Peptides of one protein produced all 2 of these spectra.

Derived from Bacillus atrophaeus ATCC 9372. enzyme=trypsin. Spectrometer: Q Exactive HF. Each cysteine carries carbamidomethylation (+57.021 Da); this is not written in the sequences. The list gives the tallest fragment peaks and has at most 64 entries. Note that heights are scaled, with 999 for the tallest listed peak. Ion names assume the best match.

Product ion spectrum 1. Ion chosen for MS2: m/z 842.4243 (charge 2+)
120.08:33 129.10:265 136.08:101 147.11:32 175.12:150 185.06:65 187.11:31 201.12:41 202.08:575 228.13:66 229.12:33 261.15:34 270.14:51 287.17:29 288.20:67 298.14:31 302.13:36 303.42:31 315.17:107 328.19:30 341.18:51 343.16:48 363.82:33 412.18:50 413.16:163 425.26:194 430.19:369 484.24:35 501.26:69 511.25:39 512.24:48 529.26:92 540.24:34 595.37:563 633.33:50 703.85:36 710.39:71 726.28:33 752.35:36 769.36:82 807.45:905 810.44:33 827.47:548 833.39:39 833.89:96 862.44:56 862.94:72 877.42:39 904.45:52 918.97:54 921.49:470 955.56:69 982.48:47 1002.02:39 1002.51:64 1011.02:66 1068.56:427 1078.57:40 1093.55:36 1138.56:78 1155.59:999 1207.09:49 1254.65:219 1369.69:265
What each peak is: 175.12 -> y1 +R, 288.20 -> y2 +I, 425.26 -> y3 +H, 595.37 -> y5 +GI, 710.39 -> y6 +D, 807.45 -> y7 +P, 921.49 -> y8 +N, 1068.56 -> y9 +F, 1155.59 -> y10 +S, 1254.65 -> y11 +V, 1369.69 -> y12 +D, 202.08 -> b2 +SN, 315.17 -> b3 +L, 430.19 -> b4 +D, 529.26 -> b5 +V, 1138.56 -> y10-17, 185.06 -> b2-17, 298.14 -> b3-17, 412.18 -> b4-18, 413.16 -> b4-17, 511.25 -> b5-18, 512.24 -> b5-17, 287.17 -> a3, 501.26 -> a5, 187.11 -> internal VS, 201.12 -> internal LD-28, 228.13 -> internal NL, 229.12 -> internal LD, 302.13 -> internal DVS, 328.19 -> internal LDV, 343.16 -> internal NLD, 120.08 -> imm F
Match: SNLDVSFNPDGIHIR [almost certain]

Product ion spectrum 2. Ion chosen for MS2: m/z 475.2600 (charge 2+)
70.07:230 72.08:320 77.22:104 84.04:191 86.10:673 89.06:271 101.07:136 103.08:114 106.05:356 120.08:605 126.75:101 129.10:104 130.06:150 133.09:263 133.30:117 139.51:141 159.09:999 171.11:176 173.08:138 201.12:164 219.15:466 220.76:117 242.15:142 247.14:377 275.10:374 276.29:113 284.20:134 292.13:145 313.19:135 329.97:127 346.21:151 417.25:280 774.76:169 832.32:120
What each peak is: 106.05 -> y1 +S, 292.13 -> y2 +W, 247.14 -> b2 +FV, 346.21 -> b3 +V, 417.25 -> b4 +A, 219.15 -> a2, 171.11 -> internal VA, 242.15 -> internal LQ, 284.20 -> internal VAL, 313.19 -> internal ALQ, 72.08 -> imm V, 84.04 -> imm Q-17, 86.10 -> imm L/I, 101.07 -> imm Q, 120.08 -> imm F, 159.09 -> imm W
Match: FVVALQWS [almost certain]

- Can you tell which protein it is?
  Inner spore coat protein (BATR1942_13715, A0ABM5M0W4).

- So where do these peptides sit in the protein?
  SNLDVSFNPDGIHIR (90-104), FVVALQWS (112-119).

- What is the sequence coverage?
  The coverage comes to 23 of 119 residues, or 19%.